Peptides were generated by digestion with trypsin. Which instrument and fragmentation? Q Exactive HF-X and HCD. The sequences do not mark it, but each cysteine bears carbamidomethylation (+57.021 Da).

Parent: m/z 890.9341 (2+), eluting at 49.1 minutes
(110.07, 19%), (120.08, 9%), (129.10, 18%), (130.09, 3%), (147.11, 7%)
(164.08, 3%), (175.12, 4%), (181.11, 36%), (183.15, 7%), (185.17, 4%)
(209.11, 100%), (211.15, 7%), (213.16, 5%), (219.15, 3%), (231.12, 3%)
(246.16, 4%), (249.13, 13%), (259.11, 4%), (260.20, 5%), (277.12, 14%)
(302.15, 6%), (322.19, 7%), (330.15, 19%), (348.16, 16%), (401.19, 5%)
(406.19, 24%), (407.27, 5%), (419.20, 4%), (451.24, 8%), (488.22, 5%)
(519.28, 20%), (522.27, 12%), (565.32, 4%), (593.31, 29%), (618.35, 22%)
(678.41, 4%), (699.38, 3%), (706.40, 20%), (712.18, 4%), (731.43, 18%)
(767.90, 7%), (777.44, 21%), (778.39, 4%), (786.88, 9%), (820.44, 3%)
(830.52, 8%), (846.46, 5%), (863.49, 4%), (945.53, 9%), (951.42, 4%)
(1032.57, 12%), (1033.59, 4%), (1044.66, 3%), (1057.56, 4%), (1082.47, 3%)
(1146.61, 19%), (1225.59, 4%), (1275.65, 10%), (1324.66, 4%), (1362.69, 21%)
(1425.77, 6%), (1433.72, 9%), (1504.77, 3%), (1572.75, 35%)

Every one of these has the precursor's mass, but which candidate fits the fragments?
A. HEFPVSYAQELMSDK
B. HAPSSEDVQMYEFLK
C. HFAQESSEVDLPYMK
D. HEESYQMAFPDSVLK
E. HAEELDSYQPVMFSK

Best fit: B
Matched b and y ions stand at 1 for A, 9 for B, 1 for C, 2 for D and 4 for E.

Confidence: 90%
Annotation: b(2) (209.11), a(2) (181.11), y(13) (1572.75), immonium H (110.07), y(1)-H2O (129.10), immonium F (120.08), y(13)++ (786.88), y(1) (147.11), y(2) (260.20), y(3) (407.27), y(8) (1057.56), y(5) (699.38), y(1)-NH3 (130.09), b(10) (1082.47)